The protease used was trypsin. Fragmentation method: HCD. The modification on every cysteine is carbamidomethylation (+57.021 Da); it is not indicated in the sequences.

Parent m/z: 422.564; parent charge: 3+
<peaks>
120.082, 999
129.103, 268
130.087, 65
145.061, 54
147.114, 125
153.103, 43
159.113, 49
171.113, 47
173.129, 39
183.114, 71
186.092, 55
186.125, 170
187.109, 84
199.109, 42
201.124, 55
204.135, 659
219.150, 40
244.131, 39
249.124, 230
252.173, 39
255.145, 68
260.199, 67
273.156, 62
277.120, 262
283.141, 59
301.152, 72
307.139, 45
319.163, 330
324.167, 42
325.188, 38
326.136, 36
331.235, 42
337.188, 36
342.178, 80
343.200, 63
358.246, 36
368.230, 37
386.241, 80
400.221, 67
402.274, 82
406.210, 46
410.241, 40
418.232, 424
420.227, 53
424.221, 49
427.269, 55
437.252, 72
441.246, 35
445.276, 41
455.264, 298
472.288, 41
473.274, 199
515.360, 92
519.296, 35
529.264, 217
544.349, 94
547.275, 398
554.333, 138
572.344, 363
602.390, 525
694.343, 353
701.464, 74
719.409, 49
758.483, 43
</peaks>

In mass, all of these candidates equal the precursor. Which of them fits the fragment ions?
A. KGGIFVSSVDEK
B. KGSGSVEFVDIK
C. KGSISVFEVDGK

C: KGSISVFEVDGK.

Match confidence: 99%
Explained peaks: 120.082 is imm F, 204.135 is y2, 418.232 is y4, 547.275 is y5, 572.344 is b6, 694.343 is y6, 319.163 is y3, 455.264 is b5-H2O, 129.103 is y1-H2O, 277.120 is int(FE), 249.124 is int(FE-CO), 529.264 is y5-H2O, 473.274 is b5, 186.125 is b2, 554.333 is b6-H2O, 147.114 is y1, 544.349 is a6, 187.109 is y2-NH3, 386.241 is b4, 301.152 is y3-H2O, 183.114 is int(SI-H2O), 255.145 is b3-H2O, 400.221 is y4-H2O, 130.087 is y1-NH3, 273.156 is b3, 201.124 is int(SI), 145.061 is int(GS), 719.409 is b7, 445.276 is a5, 173.129 is int(SI-CO), 368.230 is b4-H2O, 358.246 is a4